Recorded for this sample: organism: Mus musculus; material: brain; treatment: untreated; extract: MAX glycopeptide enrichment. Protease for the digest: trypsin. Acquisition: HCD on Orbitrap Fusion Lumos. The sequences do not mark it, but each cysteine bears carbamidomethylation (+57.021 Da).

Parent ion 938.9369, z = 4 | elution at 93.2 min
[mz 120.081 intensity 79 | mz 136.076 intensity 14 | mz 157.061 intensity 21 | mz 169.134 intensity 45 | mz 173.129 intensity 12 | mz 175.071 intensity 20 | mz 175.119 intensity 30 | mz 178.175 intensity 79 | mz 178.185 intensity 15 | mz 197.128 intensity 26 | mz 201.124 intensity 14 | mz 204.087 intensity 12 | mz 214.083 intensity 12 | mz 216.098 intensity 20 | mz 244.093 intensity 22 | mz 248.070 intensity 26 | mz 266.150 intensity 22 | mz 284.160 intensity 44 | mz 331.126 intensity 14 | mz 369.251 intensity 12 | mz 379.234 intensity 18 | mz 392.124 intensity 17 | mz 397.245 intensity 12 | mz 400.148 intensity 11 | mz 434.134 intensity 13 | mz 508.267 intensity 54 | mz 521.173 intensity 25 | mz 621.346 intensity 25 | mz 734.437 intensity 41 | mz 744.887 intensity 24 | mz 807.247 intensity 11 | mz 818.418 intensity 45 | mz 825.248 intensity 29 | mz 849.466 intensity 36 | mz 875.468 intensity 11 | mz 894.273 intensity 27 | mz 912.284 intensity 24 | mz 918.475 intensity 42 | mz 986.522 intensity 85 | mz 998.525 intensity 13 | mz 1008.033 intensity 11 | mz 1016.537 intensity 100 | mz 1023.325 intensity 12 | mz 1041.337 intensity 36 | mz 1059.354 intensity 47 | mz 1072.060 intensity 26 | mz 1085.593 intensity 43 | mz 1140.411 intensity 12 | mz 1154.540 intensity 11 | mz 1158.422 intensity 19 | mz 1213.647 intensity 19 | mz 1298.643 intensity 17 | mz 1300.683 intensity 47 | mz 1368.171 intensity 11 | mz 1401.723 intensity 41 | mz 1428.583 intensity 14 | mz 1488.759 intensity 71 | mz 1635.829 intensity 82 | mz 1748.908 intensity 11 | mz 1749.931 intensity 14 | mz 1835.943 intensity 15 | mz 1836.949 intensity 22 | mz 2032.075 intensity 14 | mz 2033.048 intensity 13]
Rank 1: SCGSSCADSFVSSSSSQPVSIFSTSQVHDLIFWR
Posterior probability: 95%
Could also be: SCGSSCADSFVSSSSSQPVSLFSTSQVHDLIFWR 5%
I/L variants: identical fragment masses.
Chemical formula: C161H242N44O56S2
Calculated monoisotopic mass: 3751.6883 Da
Error: +8.0 ppm
Matched intensity: 81%
Backbone bonds with an ion: 21 of 33
Precursor neutral mass: 3751.718 Da
Interpreted peaks (top candidate): 1016.537 is y17^2; 986.522 is y7; 1635.829 is y13; 120.081 is F immonium; 1488.759 is y12; 508.267 is y3; 1300.683 is y10; 1059.354 is b10; 818.418 is y13^2; 169.134 is int PV-28; 284.160 is int PVS; 1085.593 is y8; 918.475 is y15^2; 734.437 is y5; 1401.723 is y11; 1041.337 is b10-18; 849.466 is y6; 175.119 is y1; 825.248 is b8; 894.273 is b9-18; 1072.060 is y18-17^2; 248.070 is b2; 197.128 is int PV; 621.346 is y4; 744.887 is y12^2; 912.284 is b9; 1836.949 is y15 iso1; 266.150 is int PVS-18; 157.061 is int SS-18; 175.071 is int SS; 216.098 is int SQ; 1213.647 is y9; 1158.422 is b11; 392.124 is b4; 1835.943 is y15; 2032.075 is y17; 201.124 is int SI; 434.134 is int SCAD; 397.245 is int PVSI; 1140.411 is b11-18; 173.129 is int SI-28; 1008.033 is y17-17^2; 1748.908 is y14; 807.247 is b8-18